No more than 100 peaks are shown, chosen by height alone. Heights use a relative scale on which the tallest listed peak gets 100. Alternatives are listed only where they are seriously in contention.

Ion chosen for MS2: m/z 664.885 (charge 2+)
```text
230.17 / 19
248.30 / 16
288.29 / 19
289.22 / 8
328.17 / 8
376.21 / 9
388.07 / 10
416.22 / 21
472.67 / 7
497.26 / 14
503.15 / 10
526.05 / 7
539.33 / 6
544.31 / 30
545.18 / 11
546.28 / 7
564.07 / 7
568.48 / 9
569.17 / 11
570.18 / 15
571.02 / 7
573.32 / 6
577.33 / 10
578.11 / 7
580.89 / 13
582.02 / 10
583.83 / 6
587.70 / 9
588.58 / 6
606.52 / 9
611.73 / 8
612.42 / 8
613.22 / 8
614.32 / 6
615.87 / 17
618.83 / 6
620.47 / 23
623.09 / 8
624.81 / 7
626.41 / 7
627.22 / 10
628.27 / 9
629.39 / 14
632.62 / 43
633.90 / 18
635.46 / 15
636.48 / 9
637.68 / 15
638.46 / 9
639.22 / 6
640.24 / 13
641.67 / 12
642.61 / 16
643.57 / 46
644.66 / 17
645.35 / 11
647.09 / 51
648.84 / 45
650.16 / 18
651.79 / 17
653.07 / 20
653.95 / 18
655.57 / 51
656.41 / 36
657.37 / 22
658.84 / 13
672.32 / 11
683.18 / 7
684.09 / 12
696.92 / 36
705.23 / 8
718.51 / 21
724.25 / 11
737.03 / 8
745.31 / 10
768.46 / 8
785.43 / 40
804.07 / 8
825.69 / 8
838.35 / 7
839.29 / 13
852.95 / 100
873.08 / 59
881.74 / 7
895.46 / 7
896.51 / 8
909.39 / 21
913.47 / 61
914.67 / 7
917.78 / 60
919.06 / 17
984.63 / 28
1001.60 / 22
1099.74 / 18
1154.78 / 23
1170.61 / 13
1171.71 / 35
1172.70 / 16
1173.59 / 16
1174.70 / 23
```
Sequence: (+229.16)-WQQLQAK(+42.01)R (99%)
Chemical formula: C57[13C]4H98N17[15N]O15 | Calculated mass: 1327.7564 Da | Backbone bonds with an ion: 4 of 7 | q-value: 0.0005 | Source protein: Pre-mRNA-processing-splicing factor 8 (PRPF8, Q6P2Q9) | Protein's organism: Homo sapiens | Measured neutral mass: 1327.755 Da | Order taken from the database: L4-A6, K7-R8
Fragment assignments: 328.17 y2-NH3 | 416.22 y3 or b1 | 544.31 y4 or b2 | 655.57 precursor-H2O^2 | 657.37 y5 | 672.32 b3 | 785.43 y6 | 913.47 y7 | 914.67 y7 M+1 | 984.63 b6

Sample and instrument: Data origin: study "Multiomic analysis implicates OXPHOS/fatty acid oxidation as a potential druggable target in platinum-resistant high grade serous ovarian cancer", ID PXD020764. Sample organism: Homo sapiens. Experimental condition: material: cells; health: high grade serous ovarian cancer; extract: acetyl-lysine peptide enrichment (acetylome); multiplexed conditions: cell line pairs (platinum-sensitive and resistant), carboplatin 8 h, 24 h or vehicle, plus bridge channel. Protein cleavage by trypsin. The instrument in this experiment was Orbitrap Fusion; ions were fragmented by CID. Fragment masses are of low resolution, good to about 0.5 m/z.